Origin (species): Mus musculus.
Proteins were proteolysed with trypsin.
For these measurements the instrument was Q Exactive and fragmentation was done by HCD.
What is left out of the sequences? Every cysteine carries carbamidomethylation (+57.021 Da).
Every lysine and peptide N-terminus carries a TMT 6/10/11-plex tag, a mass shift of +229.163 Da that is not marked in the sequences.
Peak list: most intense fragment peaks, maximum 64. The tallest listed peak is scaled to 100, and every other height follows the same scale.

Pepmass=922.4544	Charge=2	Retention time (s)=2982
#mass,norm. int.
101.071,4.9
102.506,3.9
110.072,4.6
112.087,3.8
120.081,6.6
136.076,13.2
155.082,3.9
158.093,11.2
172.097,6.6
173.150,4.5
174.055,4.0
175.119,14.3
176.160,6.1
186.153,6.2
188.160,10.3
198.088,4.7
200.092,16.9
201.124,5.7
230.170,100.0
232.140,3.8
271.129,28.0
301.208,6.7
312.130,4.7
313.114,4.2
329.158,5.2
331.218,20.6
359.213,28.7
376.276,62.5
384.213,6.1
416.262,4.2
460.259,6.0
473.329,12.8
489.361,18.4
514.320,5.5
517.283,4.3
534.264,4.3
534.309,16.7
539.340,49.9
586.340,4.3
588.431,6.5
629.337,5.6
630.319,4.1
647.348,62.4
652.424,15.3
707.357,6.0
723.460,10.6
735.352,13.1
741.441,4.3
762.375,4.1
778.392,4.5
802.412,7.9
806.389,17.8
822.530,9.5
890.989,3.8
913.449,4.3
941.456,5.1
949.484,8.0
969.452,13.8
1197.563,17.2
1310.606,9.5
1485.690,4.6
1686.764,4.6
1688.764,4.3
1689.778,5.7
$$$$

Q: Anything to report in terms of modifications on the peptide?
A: Yes; dioxidation on W4.

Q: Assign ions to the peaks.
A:
175.119: y1 +R
232.140: y2 +G
534.264: y5 +STN
647.348: y6 +L
762.375: y7 +D
1485.690: y13
359.213: b1 +E
460.259: b2 +T
517.283: b3 +G
735.352: b4 +W[Dioxidation]
806.389: b5 +A
969.452: b6 +Y
1197.563: b8 +LD
158.093: y1-NH3
329.158: y3-NH3
629.337: y6-H2O
630.319: y6-NH3
1310.606: y11-NH3
331.218: a1
707.357: a4
778.392: a5
941.456: a6
913.449: precursor-H2O++
112.087: imm R-NH3
136.076: imm Y
230.170: cleaved tag

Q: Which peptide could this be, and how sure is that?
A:
1. ETGW[Dioxidation]AYLDLSTNGR [90%]

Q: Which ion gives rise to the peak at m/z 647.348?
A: Assignment for m/z 647.348: y6, i.e. the last 6 residues (LSTNGR), charge 1+.

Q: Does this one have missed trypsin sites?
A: Count: 0.

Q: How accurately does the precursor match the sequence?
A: Referenced to the computed m/z of 922.4548, the error is -0.5 ppm.